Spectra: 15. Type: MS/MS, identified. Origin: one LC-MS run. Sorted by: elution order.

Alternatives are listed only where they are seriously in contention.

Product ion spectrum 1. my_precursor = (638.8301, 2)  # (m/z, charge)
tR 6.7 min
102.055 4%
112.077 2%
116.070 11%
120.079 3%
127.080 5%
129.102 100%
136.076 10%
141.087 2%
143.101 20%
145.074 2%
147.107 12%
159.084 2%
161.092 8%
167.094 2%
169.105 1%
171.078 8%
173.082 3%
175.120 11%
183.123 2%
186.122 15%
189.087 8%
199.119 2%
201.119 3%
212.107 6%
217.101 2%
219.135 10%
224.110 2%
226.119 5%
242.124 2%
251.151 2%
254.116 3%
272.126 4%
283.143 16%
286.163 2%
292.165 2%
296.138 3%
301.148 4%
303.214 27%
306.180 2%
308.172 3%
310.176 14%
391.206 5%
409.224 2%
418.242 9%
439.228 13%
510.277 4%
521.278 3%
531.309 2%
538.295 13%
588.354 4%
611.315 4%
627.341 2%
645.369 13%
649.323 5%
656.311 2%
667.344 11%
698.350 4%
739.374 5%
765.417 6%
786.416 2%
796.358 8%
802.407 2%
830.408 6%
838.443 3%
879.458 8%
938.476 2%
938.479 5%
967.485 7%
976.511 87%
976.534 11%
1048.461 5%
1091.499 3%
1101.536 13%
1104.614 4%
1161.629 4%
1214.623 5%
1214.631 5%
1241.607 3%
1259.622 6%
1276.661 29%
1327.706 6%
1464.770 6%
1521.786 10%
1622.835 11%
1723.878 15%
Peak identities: 310.18 [y2] | 765.42 [y6] | 879.46 [y7] | 976.51 [y8] | 1104.61 [y9] | 1161.63 [y10] | 301.15 [b3] | 611.32 [b6] | 739.37 [b7] | 838.44 [b8] | 967.49 [b9] | 129.10 [y1-H2O] | 292.17 [y2-H2O] | 649.32 [y5-NH3] | 283.14 [b3-H2O] | 1276.66 [precursor] | 439.23 [PNVQ internal] | 538.30 [PNVQV internal] | 667.34 [PNVQVE internal] | 102.06 [Imm-E] | 136.08 [Imm-Y]
Peptide call: DGKPNVQVEYK [high, 99%]

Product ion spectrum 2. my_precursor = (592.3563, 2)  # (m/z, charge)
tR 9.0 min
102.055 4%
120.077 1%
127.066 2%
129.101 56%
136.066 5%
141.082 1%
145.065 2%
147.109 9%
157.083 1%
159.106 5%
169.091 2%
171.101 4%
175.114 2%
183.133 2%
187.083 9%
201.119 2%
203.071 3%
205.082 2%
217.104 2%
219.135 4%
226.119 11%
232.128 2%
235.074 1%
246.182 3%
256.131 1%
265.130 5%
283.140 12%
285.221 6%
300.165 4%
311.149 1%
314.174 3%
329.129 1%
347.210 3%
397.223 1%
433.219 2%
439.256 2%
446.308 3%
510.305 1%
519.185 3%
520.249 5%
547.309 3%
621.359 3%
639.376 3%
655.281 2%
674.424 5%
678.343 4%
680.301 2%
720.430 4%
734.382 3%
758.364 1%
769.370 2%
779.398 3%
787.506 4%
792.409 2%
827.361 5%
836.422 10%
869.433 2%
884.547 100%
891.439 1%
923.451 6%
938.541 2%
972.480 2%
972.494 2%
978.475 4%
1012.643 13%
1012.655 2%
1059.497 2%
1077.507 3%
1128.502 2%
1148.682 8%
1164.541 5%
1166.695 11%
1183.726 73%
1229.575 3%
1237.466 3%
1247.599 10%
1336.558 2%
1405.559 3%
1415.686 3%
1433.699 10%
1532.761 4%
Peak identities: 246.18 [y2] | 787.51 [y7] | 884.55 [y8] | 1012.64 [y9] | 300.17 [b3] | 397.22 [b4] | 510.31 [b5] | 938.54 [b9] | 129.10 [y1-H2O] | 283.14 [b3-NH3] | 439.26 [PIVE internal] | 639.38 [PIVEVT internal] | 102.06 [Imm-E]
Peptide call: GNKPIVEVTVK [high, 99%]

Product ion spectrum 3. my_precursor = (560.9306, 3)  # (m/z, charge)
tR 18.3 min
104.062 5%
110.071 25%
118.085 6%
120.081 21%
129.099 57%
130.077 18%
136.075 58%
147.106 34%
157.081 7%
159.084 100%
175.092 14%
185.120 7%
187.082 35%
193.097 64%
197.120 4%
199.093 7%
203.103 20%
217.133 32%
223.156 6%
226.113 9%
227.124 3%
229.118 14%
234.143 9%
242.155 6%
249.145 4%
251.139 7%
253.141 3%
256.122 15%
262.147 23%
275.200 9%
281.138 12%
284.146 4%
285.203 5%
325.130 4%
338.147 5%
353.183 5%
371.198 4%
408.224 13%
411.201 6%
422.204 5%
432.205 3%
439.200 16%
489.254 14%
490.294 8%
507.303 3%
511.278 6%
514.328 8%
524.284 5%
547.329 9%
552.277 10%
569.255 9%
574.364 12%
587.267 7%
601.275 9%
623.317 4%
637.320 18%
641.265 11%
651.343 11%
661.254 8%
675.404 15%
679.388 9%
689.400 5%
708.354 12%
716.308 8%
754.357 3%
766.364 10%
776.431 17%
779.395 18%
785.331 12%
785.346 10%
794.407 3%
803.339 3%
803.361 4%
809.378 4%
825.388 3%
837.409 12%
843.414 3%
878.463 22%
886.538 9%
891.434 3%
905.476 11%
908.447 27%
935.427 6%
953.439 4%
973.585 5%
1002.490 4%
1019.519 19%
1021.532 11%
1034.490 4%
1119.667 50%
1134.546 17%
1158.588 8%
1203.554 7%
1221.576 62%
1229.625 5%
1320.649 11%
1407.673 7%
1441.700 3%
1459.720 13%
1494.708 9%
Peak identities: 689.40 [y5] | 776.43 [y6] | 905.48 [y7] | 1019.52 [y8] | 1134.55 [y9] | 1221.58 [y10] | 1320.65 [y11] | 1407.67 [y12] | 1494.71 [y13] | 1002.49 [y8-NH3]
Peptide call: DASSVSDNESDWLKK [fairly high, 90%]

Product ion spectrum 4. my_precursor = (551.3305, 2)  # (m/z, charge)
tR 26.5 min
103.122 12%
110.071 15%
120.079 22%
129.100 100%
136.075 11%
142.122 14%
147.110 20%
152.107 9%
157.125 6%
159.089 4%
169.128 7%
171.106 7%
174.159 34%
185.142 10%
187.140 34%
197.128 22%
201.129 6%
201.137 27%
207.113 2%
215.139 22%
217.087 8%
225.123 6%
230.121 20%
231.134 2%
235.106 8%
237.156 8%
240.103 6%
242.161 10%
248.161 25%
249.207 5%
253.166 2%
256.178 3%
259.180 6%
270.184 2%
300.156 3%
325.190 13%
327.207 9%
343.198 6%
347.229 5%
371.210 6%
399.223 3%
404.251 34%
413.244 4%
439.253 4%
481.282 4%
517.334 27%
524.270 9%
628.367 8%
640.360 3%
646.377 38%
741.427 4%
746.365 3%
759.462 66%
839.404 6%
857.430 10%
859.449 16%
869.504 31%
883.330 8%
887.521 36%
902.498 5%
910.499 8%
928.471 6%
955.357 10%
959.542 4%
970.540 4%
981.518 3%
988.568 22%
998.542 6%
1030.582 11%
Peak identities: 248.16 [y2] | 347.23 [y3] | 404.25 [y4] | 517.33 [y5] | 646.38 [y6] | 759.46 [y7] | 887.52 [y8] | 988.57 [y9] | 215.14 [b2] | 343.20 [b3] | 231.13 [y2-NH3] | 628.37 [y6-H2O] | 869.50 [y8-H2O] | 197.13 [b2-H2O] | 325.19 [b3-H2O] | 439.25 [b4-NH3] | 270.18 [IGV internal] | 300.16 [EIG internal] | 399.22 [EIGV internal]
Peptide call: LTQLEIGVTK [high, 99%]

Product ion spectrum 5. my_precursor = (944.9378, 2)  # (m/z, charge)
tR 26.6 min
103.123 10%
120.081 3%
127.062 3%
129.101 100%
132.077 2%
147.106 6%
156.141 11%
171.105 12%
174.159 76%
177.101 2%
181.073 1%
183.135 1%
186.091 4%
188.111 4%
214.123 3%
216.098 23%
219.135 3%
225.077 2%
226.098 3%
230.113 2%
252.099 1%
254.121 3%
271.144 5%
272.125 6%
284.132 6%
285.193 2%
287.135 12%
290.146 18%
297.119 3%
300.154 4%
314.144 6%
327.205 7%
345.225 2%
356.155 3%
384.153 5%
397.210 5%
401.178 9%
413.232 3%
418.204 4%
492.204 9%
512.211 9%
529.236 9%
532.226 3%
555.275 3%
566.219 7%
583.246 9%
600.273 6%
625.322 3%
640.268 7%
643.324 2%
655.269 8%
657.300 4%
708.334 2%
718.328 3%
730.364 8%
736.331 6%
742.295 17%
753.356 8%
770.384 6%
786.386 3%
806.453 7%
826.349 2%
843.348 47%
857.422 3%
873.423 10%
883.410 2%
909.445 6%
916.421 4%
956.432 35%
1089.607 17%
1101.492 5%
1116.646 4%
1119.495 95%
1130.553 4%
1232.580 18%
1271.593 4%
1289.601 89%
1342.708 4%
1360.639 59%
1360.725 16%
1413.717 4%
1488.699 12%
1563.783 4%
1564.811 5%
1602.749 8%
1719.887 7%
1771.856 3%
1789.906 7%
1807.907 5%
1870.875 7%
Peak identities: 290.15 [y2] | 492.20 [y4] | 655.27 [y5] | 742.30 [y6] | 843.35 [y7] | 956.43 [y8] | 1119.50 [y9] | 1232.58 [y10] | 1289.60 [y11] | 1360.64 [y12] | 1488.70 [y13] | 1602.75 [y14] | 216.10 [b2] | 287.14 [b3] | 401.18 [b4] | 529.24 [b5] | 600.27 [b6] | 657.30 [b7] | 770.38 [b8] | 1101.49 [y9-H2O] | 1271.59 [y11-H2O] | 384.15 [b4-NH3] | 512.21 [b5-NH3] | 583.25 [b6-NH3] | 640.27 [b7-NH3] | 753.36 [b8-NH3] | 916.42 [b9-NH3] | 1130.55 [b11-NH3] | 314.14 [ANQ internal]
Peptide call: TNANQAGIYITSYSDDR [high, 99%]

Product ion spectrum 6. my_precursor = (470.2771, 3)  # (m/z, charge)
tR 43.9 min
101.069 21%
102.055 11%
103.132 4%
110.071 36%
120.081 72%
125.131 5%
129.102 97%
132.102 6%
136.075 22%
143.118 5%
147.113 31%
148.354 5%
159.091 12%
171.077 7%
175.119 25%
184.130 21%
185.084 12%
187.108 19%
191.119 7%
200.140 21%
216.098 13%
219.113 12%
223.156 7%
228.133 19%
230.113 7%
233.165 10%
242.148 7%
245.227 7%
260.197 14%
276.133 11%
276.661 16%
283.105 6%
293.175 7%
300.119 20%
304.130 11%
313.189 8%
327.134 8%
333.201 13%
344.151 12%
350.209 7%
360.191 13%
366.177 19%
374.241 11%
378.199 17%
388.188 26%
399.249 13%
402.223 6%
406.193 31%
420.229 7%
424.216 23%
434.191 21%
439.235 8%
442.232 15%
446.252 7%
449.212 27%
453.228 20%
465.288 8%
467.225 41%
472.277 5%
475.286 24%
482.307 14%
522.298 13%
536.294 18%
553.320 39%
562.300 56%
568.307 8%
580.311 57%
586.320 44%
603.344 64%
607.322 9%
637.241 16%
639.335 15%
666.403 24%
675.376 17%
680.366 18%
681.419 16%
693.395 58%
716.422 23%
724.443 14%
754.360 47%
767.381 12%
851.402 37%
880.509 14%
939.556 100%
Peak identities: 147.11 [y1] | 260.20 [y2] | 374.24 [y3] | 475.29 [y4] | 603.34 [y5] | 716.42 [y6] | 366.18 [b3] | 467.23 [b4] | 580.31 [b5] | 693.40 [b6] | 129.10 [y1-H2O] | 586.32 [y5-NH3] | 293.18 [y5-H2O(2+)] | 350.21 [y6-NH3(2+)] | 449.21 [b4-H2O] | 562.30 [b5-H2O] | 675.38 [b6-H2O] | 110.07 [Imm-H]
Peptide call: DLHTLLIQTNIK [high, 99%]

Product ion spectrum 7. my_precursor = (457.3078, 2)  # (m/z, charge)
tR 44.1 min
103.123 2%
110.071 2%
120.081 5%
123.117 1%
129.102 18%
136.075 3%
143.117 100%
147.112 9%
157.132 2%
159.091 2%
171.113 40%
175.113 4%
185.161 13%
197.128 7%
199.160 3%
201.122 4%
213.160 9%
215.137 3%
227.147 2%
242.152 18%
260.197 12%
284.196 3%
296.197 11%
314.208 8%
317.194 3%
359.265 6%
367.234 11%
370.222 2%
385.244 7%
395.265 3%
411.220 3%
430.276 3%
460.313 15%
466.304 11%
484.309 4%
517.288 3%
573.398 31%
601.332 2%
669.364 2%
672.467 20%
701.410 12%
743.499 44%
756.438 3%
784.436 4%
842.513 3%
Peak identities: 147.11 [y1] | 260.20 [y2] | 359.27 [y3] | 460.31 [y4] | 573.40 [y5] | 672.47 [y6] | 743.50 [y7] | 171.11 [b2] | 242.15 [b3] | 129.10 [y1-H2O] | 143.12 [a2] | 197.13 [IT-H2O internal] | 201.12 [TV internal] | 213.16 [VI internal] | 215.14 [IT internal] | 284.20 [LAV internal] | 296.20 [VIT-H2O internal] | 314.21 [VIT internal] | 385.24 [AVIT internal]
Peptide call: GLAVITVLK [high, 99%]

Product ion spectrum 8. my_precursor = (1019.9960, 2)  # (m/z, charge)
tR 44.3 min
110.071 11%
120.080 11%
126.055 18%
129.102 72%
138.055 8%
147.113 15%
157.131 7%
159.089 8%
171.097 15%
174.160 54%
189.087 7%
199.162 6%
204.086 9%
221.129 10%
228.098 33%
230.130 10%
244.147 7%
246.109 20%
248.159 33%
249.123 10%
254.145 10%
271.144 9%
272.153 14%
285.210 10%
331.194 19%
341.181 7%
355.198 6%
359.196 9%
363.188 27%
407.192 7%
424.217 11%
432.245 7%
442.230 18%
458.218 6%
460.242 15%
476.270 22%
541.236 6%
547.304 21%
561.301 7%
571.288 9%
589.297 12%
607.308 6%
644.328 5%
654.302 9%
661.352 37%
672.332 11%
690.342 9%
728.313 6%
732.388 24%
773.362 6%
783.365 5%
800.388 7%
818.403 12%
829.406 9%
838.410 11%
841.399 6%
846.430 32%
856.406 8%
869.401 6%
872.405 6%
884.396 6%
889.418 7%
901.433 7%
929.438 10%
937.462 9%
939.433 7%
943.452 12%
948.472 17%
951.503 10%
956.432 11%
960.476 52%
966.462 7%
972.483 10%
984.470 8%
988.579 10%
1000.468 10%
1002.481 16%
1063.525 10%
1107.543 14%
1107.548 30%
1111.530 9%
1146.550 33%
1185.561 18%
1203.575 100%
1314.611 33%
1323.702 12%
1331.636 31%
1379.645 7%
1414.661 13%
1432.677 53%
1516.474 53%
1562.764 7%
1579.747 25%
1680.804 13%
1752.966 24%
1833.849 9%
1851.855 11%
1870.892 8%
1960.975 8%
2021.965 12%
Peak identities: 147.11 [y1] | 248.16 [y2] | 363.19 [y3] | 476.27 [y4] | 547.30 [y5] | 661.35 [y6] | 732.39 [y7] | 846.43 [y8] | 960.48 [y9] | 1146.55 [y10] | 1203.58 [y11] | 1331.64 [y12] | 1432.68 [y13] | 1579.75 [y14] | 1680.80 [y15] | 189.09 [b2] | 246.11 [b3] | 359.20 [b4] | 460.24 [b5] | 607.31 [b6] | 129.10 [y1-H2O] | 644.33 [y6-NH3] | 829.41 [y8-NH3] | 943.45 [y9-NH3] | 1185.56 [y11-H2O] | 1314.61 [y12-NH3] | 1414.66 [y13-H2O] | 1833.85 [y17-NH3] | 228.10 [b3-H2O] | 341.18 [b4-H2O] | 442.23 [b5-H2O] | 589.30 [b6-H2O] | 690.34 [b7-H2O] | 818.40 [b8-H2O] | 432.25 [a5] | 221.13 [TF-CO internal] | 249.12 [TF internal] | 120.08 [Imm-F] | 159.09 [Imm-W]
Peptide call: STGLTFTQGWNNANALDTK [high, 99%]

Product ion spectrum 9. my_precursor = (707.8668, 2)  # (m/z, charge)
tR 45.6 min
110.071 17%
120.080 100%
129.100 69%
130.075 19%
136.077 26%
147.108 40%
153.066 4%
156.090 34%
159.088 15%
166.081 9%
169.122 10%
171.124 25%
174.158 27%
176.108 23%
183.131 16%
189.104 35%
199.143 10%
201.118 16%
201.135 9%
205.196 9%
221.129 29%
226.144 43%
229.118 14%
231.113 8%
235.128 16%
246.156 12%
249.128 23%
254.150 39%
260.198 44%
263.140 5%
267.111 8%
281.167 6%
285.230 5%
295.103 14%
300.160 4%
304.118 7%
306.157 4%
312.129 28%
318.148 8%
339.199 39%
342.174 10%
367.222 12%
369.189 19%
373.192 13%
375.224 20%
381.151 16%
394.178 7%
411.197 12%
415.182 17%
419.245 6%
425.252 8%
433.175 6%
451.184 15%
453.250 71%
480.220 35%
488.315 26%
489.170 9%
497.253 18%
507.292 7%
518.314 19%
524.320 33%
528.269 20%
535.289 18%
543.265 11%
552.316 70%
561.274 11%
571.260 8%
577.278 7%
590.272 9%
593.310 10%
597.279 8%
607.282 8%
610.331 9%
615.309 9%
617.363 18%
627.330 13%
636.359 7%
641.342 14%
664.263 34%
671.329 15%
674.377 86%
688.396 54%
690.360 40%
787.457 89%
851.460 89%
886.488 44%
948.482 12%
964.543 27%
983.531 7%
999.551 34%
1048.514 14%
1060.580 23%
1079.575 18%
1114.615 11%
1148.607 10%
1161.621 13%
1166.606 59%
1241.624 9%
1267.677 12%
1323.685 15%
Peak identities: 488.32 [y4] | 617.36 [y5] | 688.40 [y6] | 851.46 [y7] | 964.54 [y8] | 1079.58 [y9] | 1166.61 [y10] | 1267.68 [y11] | 249.13 [b2] | 451.18 [b4] | 1148.61 [y10-H2O] | 231.11 [b2-H2O] | 318.15 [b3-H2O] | 433.18 [b4-H2O] | 221.13 [a2] | 120.08 [Imm-F] | 136.08 [Imm-Y]
Peptide call: FTSDIYAESILR [high, 99%]

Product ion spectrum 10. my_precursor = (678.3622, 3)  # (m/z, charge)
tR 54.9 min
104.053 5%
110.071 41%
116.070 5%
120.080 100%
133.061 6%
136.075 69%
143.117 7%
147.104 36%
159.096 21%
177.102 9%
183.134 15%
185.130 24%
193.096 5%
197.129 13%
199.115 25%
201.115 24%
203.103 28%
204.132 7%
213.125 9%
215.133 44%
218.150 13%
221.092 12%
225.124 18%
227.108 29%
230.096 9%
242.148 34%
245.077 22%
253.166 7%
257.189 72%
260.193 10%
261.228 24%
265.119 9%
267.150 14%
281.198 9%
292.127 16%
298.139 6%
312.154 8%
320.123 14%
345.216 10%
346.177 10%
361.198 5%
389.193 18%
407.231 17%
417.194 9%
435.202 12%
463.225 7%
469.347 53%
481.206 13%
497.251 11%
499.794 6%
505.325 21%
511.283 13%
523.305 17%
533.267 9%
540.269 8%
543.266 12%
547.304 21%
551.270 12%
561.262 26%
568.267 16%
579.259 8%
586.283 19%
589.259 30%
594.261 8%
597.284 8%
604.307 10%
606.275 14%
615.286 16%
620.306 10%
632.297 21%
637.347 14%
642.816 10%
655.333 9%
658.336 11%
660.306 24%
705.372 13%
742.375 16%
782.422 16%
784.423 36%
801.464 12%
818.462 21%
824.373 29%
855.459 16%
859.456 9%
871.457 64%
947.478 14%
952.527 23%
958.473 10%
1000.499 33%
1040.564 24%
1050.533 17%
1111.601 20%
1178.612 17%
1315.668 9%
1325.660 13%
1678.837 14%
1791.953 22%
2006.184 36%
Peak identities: 218.15 [y2] | 824.37 [y7] | 1050.53 [y9] | 1178.61 [y10] | 1315.67 [y11] | 658.34 [y11(2+)] | 1678.84 [y14] | 1791.95 [y15] | 242.15 [b2] | 855.46 [b7] | 225.12 [b2-NH3] | 110.07 [Imm-H] | 136.08 [Imm-Y]
Peptide call: LQLSYIHQLIGQYEEAK [fairly high, 90%]

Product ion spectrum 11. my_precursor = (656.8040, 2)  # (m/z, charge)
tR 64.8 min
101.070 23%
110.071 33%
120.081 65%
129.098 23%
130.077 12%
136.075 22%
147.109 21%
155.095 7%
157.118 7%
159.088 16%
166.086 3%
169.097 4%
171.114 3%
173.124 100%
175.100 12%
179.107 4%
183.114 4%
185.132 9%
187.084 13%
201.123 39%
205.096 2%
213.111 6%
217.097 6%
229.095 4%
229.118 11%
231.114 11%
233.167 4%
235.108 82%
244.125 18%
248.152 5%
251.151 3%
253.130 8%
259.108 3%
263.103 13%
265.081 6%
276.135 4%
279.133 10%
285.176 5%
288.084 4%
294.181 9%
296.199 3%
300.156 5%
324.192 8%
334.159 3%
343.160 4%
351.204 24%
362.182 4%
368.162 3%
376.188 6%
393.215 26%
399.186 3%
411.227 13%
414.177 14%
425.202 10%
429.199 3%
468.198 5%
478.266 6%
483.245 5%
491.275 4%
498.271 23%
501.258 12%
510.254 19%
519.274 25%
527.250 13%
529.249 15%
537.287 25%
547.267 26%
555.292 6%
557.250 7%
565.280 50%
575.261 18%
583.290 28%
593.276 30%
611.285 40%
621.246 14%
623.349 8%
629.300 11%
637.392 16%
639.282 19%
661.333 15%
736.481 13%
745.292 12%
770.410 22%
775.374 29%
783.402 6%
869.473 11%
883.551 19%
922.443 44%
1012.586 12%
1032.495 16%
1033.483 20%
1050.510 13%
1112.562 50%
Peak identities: 294.18 [y2] | 351.20 [y3] | 498.27 [y4] | 661.33 [y5] | 775.37 [y6] | 922.44 [y7] | 1050.51 [y8] | 263.10 [b2] | 1033.48 [y8-NH3] | 235.11 [a2] | 368.16 [YFG internal] | 101.07 [Imm-Q] | 120.08 [Imm-F] | 136.08 [Imm-Y]
Peptide call: DFQFNYFGFK [high, 99%]

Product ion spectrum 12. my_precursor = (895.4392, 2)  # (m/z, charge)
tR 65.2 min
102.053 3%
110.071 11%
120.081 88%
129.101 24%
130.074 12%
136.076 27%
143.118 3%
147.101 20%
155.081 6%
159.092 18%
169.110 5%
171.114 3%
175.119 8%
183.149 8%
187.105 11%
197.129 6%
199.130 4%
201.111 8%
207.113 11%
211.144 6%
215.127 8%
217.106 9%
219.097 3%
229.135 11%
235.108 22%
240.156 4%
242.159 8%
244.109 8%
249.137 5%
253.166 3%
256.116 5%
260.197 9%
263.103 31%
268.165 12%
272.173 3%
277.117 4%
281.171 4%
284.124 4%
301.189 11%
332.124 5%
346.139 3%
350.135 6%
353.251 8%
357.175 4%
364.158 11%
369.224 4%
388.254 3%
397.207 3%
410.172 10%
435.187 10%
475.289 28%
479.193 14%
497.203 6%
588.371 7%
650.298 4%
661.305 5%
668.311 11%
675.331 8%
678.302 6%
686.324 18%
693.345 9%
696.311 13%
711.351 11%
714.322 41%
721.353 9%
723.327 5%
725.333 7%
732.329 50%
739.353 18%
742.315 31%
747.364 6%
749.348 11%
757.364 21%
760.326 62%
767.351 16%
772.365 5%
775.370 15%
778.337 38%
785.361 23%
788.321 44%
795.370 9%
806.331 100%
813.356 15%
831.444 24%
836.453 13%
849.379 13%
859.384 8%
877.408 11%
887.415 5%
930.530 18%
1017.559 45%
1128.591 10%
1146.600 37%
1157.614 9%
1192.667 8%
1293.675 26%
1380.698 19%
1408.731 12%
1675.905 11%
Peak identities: 260.20 [y2] | 388.25 [y3] | 475.29 [y4] | 588.37 [y5] | 831.44 [y7] | 930.53 [y8] | 1017.56 [y9] | 1146.60 [y10] | 1293.68 [y11] | 1380.70 [y12] | 263.10 [b2] | 410.17 [b3] | 497.20 [b4] | 129.10 [y1-H2O] | 1128.59 [y10-H2O] | 479.19 [b4-H2O] | 235.11 [a2] | 332.12 [DFS-H2O internal] | 350.14 [DFS internal] | 357.18 [NEI internal] | 120.08 [Imm-F]
Peptide call: FDFSFESVNEISQLK [high, 99%]

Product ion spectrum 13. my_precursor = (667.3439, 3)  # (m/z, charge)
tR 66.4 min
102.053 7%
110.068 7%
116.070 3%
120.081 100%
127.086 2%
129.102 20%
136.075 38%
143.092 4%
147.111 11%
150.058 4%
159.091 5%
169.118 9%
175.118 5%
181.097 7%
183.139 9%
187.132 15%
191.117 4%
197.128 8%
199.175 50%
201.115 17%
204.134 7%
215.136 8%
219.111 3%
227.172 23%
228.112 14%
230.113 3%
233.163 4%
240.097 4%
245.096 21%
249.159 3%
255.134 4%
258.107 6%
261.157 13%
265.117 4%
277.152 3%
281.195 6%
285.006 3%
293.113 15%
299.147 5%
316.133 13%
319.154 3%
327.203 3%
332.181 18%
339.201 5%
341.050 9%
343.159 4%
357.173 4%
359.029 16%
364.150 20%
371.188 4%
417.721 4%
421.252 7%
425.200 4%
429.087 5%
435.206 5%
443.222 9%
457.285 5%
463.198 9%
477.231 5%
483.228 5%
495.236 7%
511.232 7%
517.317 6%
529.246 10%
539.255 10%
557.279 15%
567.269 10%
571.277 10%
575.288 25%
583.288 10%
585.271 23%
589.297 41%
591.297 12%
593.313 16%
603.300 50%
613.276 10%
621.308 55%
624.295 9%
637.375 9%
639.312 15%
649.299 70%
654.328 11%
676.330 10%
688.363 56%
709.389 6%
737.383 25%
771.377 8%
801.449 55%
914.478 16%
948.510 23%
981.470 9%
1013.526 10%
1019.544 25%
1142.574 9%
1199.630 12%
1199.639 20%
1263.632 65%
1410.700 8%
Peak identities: 147.11 [y1] | 204.13 [y2] | 261.16 [y3] | 589.30 [y6] | 688.36 [y7] | 801.45 [y8] | 948.51 [y9] | 1019.54 [y10] | 1263.63 [y12] | 1410.70 [y13] | 227.17 [b2] | 737.38 [b6] | 981.47 [b8] | 129.10 [y1-H2O] | 443.22 [y5-NH3] | 571.28 [y6-H2O] | 575.29 [y11-NH3(2+)] | 1199.64 [y12-CH4SO] | 709.39 [a6] | 316.13 [PM[Oxidation]A internal] | 357.17 [VEQ internal] | 364.15 [YEA internal] | 463.20 [AFPM[Oxidation] internal] | 477.23 [LYEA internal] | 102.05 [Imm-E] | 120.08 [Imm-F] | 136.08 [Imm-Y]
Peptide call: LLYEAFPM[Oxidation]AFLVEQAGGK [high, 99%]

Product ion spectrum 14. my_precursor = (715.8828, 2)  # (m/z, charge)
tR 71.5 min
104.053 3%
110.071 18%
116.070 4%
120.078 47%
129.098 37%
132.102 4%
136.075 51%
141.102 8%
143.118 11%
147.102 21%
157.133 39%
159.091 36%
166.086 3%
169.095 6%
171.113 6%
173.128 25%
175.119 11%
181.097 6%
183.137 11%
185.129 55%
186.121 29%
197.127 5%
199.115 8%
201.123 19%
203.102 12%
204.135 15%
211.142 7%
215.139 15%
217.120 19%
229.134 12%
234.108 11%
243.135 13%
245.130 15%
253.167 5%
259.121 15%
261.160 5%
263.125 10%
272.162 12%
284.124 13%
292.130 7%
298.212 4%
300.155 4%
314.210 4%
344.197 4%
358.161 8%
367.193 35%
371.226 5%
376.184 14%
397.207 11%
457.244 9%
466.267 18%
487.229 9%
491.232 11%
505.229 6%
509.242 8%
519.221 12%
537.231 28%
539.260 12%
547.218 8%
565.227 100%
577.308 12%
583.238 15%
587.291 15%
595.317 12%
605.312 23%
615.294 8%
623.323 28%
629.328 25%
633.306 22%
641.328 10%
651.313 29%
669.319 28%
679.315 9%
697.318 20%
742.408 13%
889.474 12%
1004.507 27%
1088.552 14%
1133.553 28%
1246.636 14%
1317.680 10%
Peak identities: 204.14 [y2] | 367.19 [y3] | 466.27 [y4] | 629.33 [y5] | 742.41 [y6] | 889.47 [y7] | 1004.51 [y8] | 1133.55 [y9] | 1246.64 [y10] | 1317.68 [y11] | 185.13 [b2] | 298.21 [b3] | 157.13 [a2] | 358.16 [LED internal] | 376.18 [DFL internal] | 505.23 [LEDF internal] | 120.08 [Imm-F] | 136.08 [Imm-Y]
Peptide call: LALEDFLYVYGK [high, 99%]

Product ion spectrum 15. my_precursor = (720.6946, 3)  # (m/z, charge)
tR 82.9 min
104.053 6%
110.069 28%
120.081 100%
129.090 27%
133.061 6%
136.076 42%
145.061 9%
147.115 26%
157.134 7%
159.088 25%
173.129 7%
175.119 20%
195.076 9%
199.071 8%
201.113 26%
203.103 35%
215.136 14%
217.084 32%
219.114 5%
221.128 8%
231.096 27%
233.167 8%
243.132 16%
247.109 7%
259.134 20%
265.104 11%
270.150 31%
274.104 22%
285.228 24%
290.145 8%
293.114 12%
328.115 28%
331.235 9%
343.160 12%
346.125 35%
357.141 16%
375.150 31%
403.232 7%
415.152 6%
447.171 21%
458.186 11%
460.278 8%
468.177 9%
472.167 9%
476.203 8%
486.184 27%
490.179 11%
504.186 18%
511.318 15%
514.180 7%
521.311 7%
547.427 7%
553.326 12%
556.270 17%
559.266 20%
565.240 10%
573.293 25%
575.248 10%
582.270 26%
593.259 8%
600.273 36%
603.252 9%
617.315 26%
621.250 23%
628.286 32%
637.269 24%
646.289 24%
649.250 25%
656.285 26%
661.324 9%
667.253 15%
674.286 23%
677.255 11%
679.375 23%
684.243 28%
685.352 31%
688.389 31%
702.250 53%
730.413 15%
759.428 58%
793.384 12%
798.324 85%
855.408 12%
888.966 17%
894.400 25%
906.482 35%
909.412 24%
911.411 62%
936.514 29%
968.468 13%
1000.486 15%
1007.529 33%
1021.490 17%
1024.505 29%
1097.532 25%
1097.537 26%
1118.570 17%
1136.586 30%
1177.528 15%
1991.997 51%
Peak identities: 147.12 [y1] | 331.24 [y3] | 460.28 [y4] | 688.39 [y6] | 759.43 [y7] | 1136.59 [y10] | 798.32 [b7] | 911.41 [b8] | 1024.51 [b9] | 1118.57 [y10-H2O] | 343.16 [NDI internal] | 458.19 [DNDI internal] | 120.08 [Imm-F]
Peptide call: LPENDNDIIETFADLEALK [high, 98%]

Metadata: The protease here was trypsin.